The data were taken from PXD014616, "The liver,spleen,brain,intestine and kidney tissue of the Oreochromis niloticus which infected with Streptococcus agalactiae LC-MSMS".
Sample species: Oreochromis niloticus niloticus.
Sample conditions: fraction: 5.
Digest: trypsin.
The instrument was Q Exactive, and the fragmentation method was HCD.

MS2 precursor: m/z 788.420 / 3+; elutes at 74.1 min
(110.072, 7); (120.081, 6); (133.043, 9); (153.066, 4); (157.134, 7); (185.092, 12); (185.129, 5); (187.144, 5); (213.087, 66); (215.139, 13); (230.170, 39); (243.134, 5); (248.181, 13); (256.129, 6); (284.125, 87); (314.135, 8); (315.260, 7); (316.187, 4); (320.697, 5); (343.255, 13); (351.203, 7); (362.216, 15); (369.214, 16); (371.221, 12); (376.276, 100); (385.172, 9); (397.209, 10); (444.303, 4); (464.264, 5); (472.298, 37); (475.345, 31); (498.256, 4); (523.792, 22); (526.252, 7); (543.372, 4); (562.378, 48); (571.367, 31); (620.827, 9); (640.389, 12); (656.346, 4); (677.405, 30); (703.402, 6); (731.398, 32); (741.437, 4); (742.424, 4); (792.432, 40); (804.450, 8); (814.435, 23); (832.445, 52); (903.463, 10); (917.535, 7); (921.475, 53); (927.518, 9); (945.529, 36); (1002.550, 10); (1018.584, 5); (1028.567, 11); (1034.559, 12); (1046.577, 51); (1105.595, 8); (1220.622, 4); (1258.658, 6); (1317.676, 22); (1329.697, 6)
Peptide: (tmt)-IEVC(cam)TLTPDAIEDDSVK(tmt)
Assignment confidence: 0.99
Mods: a TMT 6/10/11-plex tag on the N-terminus, carbamidomethylation on C4 and a TMT 6/10/11-plex tag on K17
Formula: C96[13C]8H173N21[15N]2O36S
Monoisotopic mass: 2362.2343 Da
Cleavages seen: 16 of 16
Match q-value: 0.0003
From protein: calpain-2 (CAPN11, I3JJX0)
Annotated peaks:
376.28 y1
475.35 y2
562.38 y3
677.41 y4
792.43 y5
921.48 y6
1034.56 y7
1105.60 y8
1220.62 y9
1317.68 y10
343.26 b1
472.30 b2
571.37 b3
731.40 b4
832.45 b5
945.53 b6
1046.58 b7
1258.66 b9
1329.70 b10
903.46 y6-H2O
814.44 b5-H2O
927.52 b6-H2O
1028.57 b7-H2O
315.26 a1
444.30 a2
543.37 a3
703.40 a4
804.45 a5
917.54 a6
1018.58 a7
157.13 internal AI-CO
185.09 internal PD-CO
185.13 internal AI
187.14 internal TL-CO
213.09 internal PD
215.14 internal TL
243.13 internal IE
284.13 internal PDA
314.14 internal TPD
316.19 internal TLT
385.17 internal TPDA
397.21 internal PDAI
526.25 internal PDAIE
133.04 imm(C(cam))
230.17 intact tag